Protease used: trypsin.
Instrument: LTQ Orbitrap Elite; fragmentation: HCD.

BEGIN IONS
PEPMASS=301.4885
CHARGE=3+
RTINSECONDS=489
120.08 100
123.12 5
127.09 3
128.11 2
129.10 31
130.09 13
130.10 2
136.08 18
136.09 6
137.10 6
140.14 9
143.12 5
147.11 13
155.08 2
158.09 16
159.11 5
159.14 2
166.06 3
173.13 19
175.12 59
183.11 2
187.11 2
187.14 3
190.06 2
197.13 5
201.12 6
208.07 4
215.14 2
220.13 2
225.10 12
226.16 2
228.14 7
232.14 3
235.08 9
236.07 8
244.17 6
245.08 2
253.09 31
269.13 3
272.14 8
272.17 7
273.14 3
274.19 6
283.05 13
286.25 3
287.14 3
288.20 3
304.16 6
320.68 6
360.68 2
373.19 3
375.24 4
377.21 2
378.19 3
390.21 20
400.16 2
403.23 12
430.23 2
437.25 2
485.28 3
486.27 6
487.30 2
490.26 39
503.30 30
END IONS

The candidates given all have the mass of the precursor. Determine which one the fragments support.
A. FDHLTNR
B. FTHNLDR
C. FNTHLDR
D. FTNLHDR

A: FDHLTNR.

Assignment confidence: high
Interpreted peaks:
  120.08 imm F
  175.12 y1
  253.09 int DH
  503.30 y4
  390.21 y3
  158.09 y1-NH3
  225.10 int DH-CO
  272.14 y2-NH3
  320.68 y5++
  486.27 y4-NH3
  197.13 int LT-H2O
  378.19 y6++
  187.14 int LT-CO
  373.19 y3-NH3
  485.28 y4-H2O
  215.14 int LT
  400.16 b3